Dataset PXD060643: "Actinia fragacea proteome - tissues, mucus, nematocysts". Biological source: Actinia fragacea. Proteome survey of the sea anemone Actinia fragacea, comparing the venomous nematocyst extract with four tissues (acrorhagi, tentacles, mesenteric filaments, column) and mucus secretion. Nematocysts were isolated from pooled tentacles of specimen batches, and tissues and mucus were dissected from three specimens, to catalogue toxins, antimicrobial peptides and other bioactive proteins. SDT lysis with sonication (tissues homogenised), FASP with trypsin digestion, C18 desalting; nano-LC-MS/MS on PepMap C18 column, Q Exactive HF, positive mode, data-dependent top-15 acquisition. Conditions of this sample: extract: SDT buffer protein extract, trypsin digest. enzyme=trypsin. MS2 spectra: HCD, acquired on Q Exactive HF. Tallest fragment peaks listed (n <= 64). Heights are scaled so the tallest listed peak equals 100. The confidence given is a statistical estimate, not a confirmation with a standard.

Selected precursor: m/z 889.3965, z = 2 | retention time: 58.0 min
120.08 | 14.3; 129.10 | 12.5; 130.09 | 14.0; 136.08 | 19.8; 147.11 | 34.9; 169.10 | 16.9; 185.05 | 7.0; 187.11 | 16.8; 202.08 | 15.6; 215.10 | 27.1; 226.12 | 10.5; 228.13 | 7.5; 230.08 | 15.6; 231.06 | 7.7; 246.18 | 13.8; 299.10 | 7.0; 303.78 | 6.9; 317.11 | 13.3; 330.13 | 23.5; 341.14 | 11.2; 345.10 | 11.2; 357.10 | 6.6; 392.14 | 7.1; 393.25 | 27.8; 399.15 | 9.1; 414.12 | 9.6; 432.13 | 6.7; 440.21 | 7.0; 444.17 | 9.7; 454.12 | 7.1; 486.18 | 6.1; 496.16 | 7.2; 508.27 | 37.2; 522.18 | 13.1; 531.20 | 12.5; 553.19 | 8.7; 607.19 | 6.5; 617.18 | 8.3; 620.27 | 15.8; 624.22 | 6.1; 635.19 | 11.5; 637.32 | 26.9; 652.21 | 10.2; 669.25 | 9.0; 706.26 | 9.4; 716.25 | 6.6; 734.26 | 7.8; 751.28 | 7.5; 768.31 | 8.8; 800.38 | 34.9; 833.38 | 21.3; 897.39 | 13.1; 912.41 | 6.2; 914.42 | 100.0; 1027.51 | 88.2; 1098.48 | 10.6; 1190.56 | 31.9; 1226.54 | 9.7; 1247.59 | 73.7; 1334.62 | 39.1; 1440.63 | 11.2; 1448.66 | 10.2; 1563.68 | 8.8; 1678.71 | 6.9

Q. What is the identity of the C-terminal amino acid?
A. Lysine, K.

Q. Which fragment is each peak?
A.
914.42: y7
1027.51: y8
1247.59: y10
1334.62: y11
508.27: y4
800.38: y6
147.11: y1
1190.56: y9
393.25: y3
215.10: b2
637.32: y5
330.13: b3
136.08: immonium Y
187.11: a2
202.08: internal NS
230.08: internal DN
120.08: immonium F
130.09: y1-NH3
246.18: y2
317.11: internal DNS
897.39: y7-NH3
522.18: internal NYED
129.10: y1-H2O
531.20: b5
345.10: internal DDN
1448.66: y12
444.17: b4
1563.68: y13
734.26: b7-NH3
231.06: internal DD
751.28: b7
228.13: internal IN
392.14: internal EDF
299.10: internal DNS-H2O
1678.71: y14
432.13: internal DDNS

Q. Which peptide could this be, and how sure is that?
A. {"VDDNSGYINYEDFVK": 0.99}

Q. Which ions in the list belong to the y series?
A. y1, y2, y3, y4, y5, y6, y7, y8, y9, y10, y11, y12, y13 and y14.

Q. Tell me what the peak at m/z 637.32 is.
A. The peak at m/z 637.32 is assigned to y5, which represents the last 5 residues (EDFVK), charge 1+.

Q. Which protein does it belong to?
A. Myosin-2 essential light chain-like (LOC116297489, A0A6P8I212, Actinia tenebrosa), residues 127 to 141.

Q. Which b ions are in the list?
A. b2, b3, b4, b5 and b7.